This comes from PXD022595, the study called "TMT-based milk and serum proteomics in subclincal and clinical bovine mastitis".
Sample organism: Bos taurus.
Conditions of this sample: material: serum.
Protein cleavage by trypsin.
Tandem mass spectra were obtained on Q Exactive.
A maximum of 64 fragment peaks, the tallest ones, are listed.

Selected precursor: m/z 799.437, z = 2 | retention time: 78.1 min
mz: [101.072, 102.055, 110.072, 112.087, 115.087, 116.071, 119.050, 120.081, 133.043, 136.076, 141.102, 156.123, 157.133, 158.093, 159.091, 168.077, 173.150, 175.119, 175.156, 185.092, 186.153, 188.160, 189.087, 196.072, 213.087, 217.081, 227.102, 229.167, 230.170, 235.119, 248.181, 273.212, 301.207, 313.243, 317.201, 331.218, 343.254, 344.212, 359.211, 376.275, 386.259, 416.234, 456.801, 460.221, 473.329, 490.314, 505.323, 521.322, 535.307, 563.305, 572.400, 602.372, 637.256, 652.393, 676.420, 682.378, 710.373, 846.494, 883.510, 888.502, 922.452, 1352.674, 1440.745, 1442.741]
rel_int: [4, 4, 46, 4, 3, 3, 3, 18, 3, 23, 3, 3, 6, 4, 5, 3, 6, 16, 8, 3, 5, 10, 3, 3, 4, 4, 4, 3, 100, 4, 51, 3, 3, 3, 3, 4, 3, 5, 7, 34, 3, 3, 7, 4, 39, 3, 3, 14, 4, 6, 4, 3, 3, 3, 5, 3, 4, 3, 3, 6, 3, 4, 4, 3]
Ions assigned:
376.275 → y1 +K(+229.16)
490.314 → y2 +N
676.420 → y4 +SV
888.502 → y6 +PD
359.211 → b1 +(+229.16)-E
416.234 → b2 +G
563.305 → b3 +F
710.373 → b4 +F
922.452 → b6 +PD
331.218 → a1
535.307 → a3
682.378 → a4
102.055 → imm E
120.081 → imm F
230.170 → whole tag
Top candidate: (+229.16)-EGFFPDSVNK(+229.16)
Confidence: 0.99
Modified residues: a TMT 6/10/11-plex tag on the N-terminus and a TMT 6/10/11-plex tag on K10; Molecular formula: C68[13C]8H114N14[15N]2O21; Calculated mass: 1596.8554 Da; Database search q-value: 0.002; Source protein: Apolipoprotein B (APOB, E1BNR0); Species: Bos taurus; Neutral mass: 1596.859 Da; Order not shown by the fragments: P5-D6, S7-V8